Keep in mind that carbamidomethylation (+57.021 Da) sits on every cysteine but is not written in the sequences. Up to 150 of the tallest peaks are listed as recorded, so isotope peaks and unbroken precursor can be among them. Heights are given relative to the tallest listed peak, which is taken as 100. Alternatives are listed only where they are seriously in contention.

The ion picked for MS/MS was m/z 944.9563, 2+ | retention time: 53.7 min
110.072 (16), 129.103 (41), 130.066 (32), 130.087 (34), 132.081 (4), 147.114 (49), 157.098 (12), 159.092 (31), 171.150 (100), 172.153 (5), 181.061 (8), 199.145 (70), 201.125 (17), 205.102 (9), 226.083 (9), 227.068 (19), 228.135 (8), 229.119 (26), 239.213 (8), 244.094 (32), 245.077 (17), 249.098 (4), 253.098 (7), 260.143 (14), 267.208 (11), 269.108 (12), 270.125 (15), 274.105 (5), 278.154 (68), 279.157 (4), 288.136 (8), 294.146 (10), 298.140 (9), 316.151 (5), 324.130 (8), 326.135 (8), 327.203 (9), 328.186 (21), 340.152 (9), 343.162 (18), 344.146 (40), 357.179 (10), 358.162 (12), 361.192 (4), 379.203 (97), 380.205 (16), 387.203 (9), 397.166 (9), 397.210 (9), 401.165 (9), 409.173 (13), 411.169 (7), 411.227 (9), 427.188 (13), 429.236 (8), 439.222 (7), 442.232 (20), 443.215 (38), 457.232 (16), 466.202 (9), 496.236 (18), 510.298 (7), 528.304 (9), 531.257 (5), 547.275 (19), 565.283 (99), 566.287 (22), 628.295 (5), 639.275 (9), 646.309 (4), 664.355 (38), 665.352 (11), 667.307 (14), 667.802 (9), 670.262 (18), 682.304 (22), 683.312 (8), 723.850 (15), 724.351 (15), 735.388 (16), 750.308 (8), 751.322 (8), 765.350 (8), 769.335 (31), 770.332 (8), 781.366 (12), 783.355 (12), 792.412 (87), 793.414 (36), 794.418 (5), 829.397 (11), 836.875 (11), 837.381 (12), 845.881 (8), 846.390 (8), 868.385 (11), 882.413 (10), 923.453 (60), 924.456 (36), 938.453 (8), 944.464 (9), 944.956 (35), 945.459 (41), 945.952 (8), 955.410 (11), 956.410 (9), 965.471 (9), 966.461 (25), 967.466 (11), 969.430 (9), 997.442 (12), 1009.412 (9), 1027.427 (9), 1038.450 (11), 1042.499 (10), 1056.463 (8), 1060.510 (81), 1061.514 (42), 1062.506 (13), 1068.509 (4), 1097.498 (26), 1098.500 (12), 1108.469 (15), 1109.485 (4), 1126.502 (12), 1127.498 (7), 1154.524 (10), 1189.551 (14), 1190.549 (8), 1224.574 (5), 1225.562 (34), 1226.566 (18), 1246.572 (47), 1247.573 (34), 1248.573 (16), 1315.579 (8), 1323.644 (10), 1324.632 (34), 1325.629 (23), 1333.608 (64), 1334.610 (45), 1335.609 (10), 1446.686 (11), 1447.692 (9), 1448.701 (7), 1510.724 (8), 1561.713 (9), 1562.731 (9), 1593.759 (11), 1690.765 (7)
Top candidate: VVQ(deam)DLSGEHMGAVWTMK (confidence 99%)
Modifications: deamidation on Q3
Molecular formula: C82H129N21O26S2
Calculated monoisotopic mass: 1887.8859 Da
Error: +6.4 ppm
Species: Homo sapiens
Precursor neutral mass: 1887.898 Da
Order not fixed by the main ion series: none
Peaks accounted for: y(1) = 147.11, y(2) = 278.15, y(3) = 379.20, y(4) = 565.28, y(5) = 664.36, y(6) = 735.39, y(7) = 792.41, y(8) = 923.45, y(9) = 1060.51, y(10) = 1189.55, y(11) = 1246.57, y(12) = 1333.61, y(12)(2+) = 667.31, y(13) = 1446.69, y(13)(2+) = 723.85, y(14) = 1561.71, y(14)(2+) = 781.37, y(15) = 1690.77, y(15)(2+) = 845.88, b(2) = 199.15, b(3) = 328.19, b(4) = 443.22, b(8) = 829.40, b(9) = 966.46, b(10) = 1097.50, b(11) = 1154.52, b(12) = 1225.56, b(13) = 1324.63, y(1)-H2O = 129.10, y(1)-NH3 = 130.09, y(2)-H2O = 260.14, y(3)-H2O = 361.19, y(4)-H2O = 547.28, y(9)-H2O = 1042.50, y(15)-H2O(2+) = 836.88, b(15)-H2O = 1593.76, a(2) = 171.15, p(2+) = 944.96, internal-LS = 201.13, internal-GAV = 228.14, internal-VQ(deam) = 229.12, internal-Q(deam)D = 245.08, internal-HM = 269.11, internal-WT-H2O = 270.13, internal-SGE = 274.11, internal-WT = 288.14, internal-DLS-H2O = 298.14, internal-DLS = 316.15, internal-GEH = 324.13, internal-VQ(deam)D = 344.15, internal-Q(deam)DL = 358.16, internal-VWT = 387.20, internal-HMGA = 397.17, internal-VQ(deam)DL = 457.23, immonium H = 110.07, immonium W = 159.09, a(2) isotope = 172.15, y(2) isotope = 279.16, y(3) isotope = 380.21, y(4) isotope = 566.29, y(5) isotope = 665.35, y(12)(2+) isotope = 667.80, y(13)(2+) isotope = 724.35, y(7) isotope = 793.41, y(7) 2nd isotope = 794.42, y(15)-H2O(2+) isotope = 837.38, y(15)(2+) isotope = 846.39, y(8) isotope = 924.46, p(2+) isotope = 945.46, b(9) isotope = 967.47, y(9) isotope = 1061.51, b(10) isotope = 1098.50, y(10) isotope = 1190.55, b(12) isotope = 1226.57, y(11) isotope = 1247.57, y(11) 2nd isotope = 1248.57, b(13) isotope = 1325.63, y(12) isotope = 1334.61, y(12) 2nd isotope = 1335.61, y(13) isotope = 1447.69, y(13) 2nd isotope = 1448.70

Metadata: In terms of species, the sample is from Homo sapiens. Protein digestion was performed with trypsin. Tandem mass spectra were obtained by HCD.